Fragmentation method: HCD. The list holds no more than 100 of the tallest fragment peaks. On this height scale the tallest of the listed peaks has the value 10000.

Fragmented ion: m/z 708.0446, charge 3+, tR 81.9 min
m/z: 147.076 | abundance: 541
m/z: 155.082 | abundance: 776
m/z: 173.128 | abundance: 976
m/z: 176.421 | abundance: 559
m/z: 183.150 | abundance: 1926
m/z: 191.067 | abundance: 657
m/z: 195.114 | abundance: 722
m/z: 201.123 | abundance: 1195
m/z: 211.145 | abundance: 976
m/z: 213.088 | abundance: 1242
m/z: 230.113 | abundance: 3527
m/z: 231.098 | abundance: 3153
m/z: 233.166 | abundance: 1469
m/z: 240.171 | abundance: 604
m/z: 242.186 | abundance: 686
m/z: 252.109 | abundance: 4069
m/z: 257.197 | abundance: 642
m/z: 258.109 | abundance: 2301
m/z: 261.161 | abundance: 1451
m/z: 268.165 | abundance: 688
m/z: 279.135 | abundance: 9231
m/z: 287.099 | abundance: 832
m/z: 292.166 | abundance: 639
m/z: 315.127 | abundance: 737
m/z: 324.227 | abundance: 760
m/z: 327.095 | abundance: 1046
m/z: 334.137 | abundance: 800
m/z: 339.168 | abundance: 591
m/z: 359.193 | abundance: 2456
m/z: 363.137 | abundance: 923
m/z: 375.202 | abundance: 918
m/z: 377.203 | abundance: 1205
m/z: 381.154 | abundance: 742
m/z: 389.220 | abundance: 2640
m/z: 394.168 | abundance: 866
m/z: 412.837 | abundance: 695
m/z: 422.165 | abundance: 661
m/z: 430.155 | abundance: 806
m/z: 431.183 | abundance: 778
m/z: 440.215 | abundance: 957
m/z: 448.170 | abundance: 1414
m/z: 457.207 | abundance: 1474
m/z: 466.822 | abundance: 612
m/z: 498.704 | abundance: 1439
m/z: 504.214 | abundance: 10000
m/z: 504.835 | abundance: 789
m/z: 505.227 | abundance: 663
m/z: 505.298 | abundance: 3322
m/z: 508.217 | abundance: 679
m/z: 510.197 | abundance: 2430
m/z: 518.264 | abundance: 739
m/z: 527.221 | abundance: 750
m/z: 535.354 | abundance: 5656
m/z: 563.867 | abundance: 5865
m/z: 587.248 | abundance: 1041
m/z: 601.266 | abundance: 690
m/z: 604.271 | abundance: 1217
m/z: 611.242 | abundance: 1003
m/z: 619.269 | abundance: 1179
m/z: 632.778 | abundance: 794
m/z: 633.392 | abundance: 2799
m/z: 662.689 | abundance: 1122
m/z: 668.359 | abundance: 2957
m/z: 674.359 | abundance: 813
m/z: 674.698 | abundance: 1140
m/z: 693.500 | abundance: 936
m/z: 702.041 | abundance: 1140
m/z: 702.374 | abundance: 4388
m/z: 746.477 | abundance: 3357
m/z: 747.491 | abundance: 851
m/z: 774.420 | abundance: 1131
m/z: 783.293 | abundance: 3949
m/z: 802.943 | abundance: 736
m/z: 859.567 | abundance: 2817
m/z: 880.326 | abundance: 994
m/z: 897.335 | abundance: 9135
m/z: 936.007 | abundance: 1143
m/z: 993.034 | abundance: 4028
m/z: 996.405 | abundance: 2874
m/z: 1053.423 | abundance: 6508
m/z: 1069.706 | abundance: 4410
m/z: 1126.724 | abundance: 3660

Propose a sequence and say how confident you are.
#1 HNEETGDNVGPLIIKKKET - near certain, 99%

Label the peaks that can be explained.
internal GP = 155.082, internal PL-CO = 183.150, internal PL = 211.145, y2-H2O = 231.098, internal IK = 242.186, b2 = 252.109, internal KK = 257.197, internal GPL = 268.165, internal GDN = 287.099, internal PLI = 324.227, y3-H2O = 359.193, b3-H2O = 363.137, y3 = 377.203, b3 = 381.154, b9^2 = 498.704, y4 = 505.298, b4 = 510.197, b10^2 = 527.221, y9^2 = 535.354, y10^2 = 563.867, b5 = 611.242, y5 = 633.392, internal PLIIKK = 693.500, parent-H2O^3 = 702.041, parent-NH3^3 = 702.374, y6 = 746.477, b7 = 783.293, y7 = 859.567, b8 = 897.335, y17^2 = 936.007, y18^2 = 993.034, b9 = 996.405, b10 = 1053.423, y9 = 1069.706, y10 = 1126.724